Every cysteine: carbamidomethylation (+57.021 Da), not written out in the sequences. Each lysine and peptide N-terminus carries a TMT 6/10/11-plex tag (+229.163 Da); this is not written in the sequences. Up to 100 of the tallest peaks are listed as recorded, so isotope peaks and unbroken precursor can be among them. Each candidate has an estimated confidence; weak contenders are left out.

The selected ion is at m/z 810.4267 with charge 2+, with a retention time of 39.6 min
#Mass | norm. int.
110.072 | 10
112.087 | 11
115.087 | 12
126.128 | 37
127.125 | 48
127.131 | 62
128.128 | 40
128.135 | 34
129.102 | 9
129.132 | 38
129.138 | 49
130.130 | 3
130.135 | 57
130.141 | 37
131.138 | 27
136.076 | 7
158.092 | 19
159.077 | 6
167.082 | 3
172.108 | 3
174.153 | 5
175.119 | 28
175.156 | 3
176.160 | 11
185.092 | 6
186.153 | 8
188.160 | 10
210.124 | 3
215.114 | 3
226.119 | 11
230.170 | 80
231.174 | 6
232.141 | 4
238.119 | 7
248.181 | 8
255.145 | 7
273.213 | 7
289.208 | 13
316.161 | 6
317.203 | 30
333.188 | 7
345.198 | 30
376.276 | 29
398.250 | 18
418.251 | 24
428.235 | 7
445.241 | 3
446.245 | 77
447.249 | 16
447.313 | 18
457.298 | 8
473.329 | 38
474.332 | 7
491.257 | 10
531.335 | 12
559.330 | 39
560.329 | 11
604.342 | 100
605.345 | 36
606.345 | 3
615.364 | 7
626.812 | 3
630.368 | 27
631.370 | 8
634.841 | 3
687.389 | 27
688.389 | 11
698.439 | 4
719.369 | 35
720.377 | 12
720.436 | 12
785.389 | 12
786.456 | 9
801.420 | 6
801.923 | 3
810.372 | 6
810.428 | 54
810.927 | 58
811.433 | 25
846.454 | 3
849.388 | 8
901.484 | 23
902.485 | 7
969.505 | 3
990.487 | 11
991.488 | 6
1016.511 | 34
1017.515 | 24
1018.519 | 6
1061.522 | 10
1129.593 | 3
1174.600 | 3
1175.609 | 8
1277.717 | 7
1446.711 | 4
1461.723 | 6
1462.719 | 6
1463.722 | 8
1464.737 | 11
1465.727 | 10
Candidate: SEIAGVDDLGTTGR, 99%
Error: +1.4 ppm
Explained intensity: 77%
Bond coverage: 12 of 13
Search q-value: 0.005
Protein: NADH-ubiquinone oxidoreductase 75 kDa subunit, mitochondrial (Ndufs1, Q91VD9)
Protein's organism: Mus musculus
Neutral mass: 1618.839 Da
Peaks accounted for: y1 175.119, y2 232.141, y3 333.188, y5 491.257, y6 604.342, y7 719.369, y10 990.487, y11 1061.522, y12 1174.600, b1 317.203, b2 446.245, b3 559.330, b4 630.368, b5 687.389, b6 786.456, b7 901.484, b8 1016.511, b9 1129.593, y1-NH3 158.092, y2-NH3 215.114, y3-NH3 316.161, b2-H2O 428.235, a1 289.208, a2 418.251, a3 531.335, precursor-H2O^2 801.420, precursor^2 810.428, int GT 159.077, imm R-NH3 112.087, whole tag 230.170, reporter 126.128, reporter 127.125, reporter 127.131, reporter 128.128, reporter 128.135, reporter 129.132, reporter 129.138, reporter 130.130, reporter 130.135, reporter 130.141, reporter 131.138, whole tag+i 231.174, b2+i 447.249, b3+i 560.329, y6+i 605.345, y6+2i 606.345, b4+i 631.370, b5+i 688.389, y7+i 720.377, precursor-H2O^2+i 801.923, precursor^2+i 810.927, precursor^2+2i 811.433, b7+i 902.485, y10+i 991.488, b8+i 1017.515, b8+2i 1018.519

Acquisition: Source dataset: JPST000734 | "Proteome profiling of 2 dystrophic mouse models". Organism of origin: Mus musculus. The sample: strain: C57BL/6 background; material: tibialis anterior muscle; health: mixed: healthy and Duchenne muscular dystrophy models; time: 80 weeks of age; multiplexed genotypes: wild type, mdx, mdx52 (3 mice each); fraction: IEF fraction 12. Peptides were generated by digestion with trypsin. Precursors were fragmented using HCD; instrument: Q Exactive.